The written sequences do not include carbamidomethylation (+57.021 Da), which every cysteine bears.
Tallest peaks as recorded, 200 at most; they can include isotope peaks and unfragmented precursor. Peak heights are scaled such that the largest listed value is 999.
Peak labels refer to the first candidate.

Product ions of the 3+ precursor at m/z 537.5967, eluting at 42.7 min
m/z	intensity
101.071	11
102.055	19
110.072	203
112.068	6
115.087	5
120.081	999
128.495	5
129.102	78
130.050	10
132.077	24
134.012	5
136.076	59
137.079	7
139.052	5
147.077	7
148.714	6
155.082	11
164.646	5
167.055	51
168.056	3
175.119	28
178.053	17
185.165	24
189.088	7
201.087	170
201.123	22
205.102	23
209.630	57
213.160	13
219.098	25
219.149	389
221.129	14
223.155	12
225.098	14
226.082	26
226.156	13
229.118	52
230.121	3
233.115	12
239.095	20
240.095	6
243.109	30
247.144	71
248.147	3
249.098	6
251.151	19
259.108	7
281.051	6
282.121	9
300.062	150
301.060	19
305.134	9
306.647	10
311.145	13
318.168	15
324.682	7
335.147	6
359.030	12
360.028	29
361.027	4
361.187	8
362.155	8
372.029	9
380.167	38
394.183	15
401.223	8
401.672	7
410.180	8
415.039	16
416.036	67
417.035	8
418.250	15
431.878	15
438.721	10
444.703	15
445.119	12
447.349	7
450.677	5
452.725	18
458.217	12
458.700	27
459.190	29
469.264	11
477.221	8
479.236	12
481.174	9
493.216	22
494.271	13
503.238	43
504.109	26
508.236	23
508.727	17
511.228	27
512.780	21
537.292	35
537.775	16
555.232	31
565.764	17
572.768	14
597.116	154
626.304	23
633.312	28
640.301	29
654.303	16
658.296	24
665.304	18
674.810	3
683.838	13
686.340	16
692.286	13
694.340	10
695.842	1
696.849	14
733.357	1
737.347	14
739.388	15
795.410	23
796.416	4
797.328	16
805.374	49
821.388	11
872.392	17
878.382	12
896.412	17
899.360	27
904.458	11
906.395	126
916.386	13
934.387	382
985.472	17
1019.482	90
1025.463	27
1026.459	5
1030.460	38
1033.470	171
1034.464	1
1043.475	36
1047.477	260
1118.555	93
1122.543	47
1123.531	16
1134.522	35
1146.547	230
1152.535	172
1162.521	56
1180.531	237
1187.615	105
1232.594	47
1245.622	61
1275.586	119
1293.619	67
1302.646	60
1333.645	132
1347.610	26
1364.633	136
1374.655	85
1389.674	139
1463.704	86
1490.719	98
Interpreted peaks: {"219.10": "y(2) +EA", "318.17": "y(3) +V", "872.39": "y(8)", "985.47": "y(9) +L", "1122.54": "y(10) +H", "1364.63": "y(12) +NQ", "1463.70": "y(13) +V", "247.14": "b(2) +FV", "361.19": "b(3) +N", "626.30": "b(5) +QH", "739.39": "b(6) +L", "1043.48": "b(9) +CGS", "1180.53": "b(10) +H", "1293.62": "b(11) +L", "696.85": "b(12)^2 +V", "201.09": "y(2)-18", "1232.59": "y(11)-18", "1347.61": "y(12)-17", "1025.46": "b(9)-18", "1162.52": "b(10)-18", "219.15": "a(2)", "1152.54": "a(10)", "185.17": "int. LV-28", "201.12": "int. VE-28", "213.16": "int. LV", "223.16": "int. HL-28", "225.10": "int. SH", "229.12": "int. VE", "243.11": "int. NQ", "251.15": "int. HL", "282.12": "int. GSH", "380.17": "int. NQH", "479.24": "int. VNQH", "101.07": "Q immonium", "102.06": "E immonium", "110.07": "H immonium", "120.08": "F immonium", "230.12": "int. VE iso1", "248.15": "b(2) iso1", "1026.46": "b(9)-18 iso1"}
Best match: FVNQHLCGSHLVEA
How sure: 99%
Competing matches: nothing close
PTMs: only the fixed ones
Elemental formula: C70H107N21O21S
Calculated mass: 1609.7671 Da
Precursor mass error: +0.7 ppm
Explained intensity: 43%
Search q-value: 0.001
Observed mass: 1609.768 Da
Residues whose order the peaks leave open: C7-S9, E13-A14

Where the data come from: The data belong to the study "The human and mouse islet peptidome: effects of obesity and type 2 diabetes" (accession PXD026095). Organisms in this study: Homo sapiens and Mus musculus. Protease digestion: not performed. Instrument of acquisition: Q Exactive.